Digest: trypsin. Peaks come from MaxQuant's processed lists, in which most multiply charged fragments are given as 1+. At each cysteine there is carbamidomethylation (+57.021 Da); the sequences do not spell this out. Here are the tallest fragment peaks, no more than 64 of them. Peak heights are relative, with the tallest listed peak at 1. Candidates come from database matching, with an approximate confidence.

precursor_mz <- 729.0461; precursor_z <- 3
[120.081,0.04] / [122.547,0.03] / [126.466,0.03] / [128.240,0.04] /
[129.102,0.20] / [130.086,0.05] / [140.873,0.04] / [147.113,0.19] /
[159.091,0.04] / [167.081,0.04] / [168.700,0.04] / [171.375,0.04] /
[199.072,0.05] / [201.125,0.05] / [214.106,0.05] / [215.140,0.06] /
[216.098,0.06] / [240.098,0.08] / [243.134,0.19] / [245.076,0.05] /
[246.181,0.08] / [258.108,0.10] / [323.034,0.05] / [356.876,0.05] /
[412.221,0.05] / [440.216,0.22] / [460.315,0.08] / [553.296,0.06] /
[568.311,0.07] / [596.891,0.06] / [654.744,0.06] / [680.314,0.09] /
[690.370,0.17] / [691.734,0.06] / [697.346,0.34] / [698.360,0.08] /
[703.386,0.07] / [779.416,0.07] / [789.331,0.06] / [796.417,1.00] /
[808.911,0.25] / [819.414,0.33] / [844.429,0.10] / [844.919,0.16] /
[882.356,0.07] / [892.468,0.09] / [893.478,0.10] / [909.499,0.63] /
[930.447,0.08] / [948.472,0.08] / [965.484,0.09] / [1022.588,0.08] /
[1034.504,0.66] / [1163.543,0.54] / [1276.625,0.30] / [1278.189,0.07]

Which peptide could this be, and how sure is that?
DLKPENVLLESQEDDTLVK
Confidence: 0.99
Runners-up: -

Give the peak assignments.
796.417 = b(7); 1034.504 = y(9); 909.499 = b(8); 1163.543 = y(10); 697.346 = b(6); 819.414 = y(7); 1276.625 = y(11); 440.216 = PENV internal; 129.102 = y(1)-H2O; 243.134 = LE internal; 147.113 = y(1); 690.370 = y(6); 258.108 = QE internal; 680.314 = b(6)-NH3; 892.468 = b(8)-NH3; 930.447 = y(8)-NH3; 460.315 = y(4); 1022.588 = b(9); 246.181 = y(2); 240.098 = QE-H2O internal; 553.296 = PENVL internal; 215.140 = TL internal; 216.098 = SQ internal; 201.125 = a(2); 130.086 = y(1)-NH3; 245.076 = ED internal

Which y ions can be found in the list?
y1, y2, y4, y6, y7, y9, y10 and y11.

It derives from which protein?
Ovarian-specific serine/threonine-protein kinase Lok-like (LOC113498960, A0A7E5W466, Trichoplusia ni), residues 301 to 319.

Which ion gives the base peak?
The signal at m/z 796.417 is annotated b(7): the first 7 residues (DLKPENV), charge 1+.

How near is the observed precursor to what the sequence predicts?
That is an error of +0.1 ppm, since the calculated m/z is 729.0460.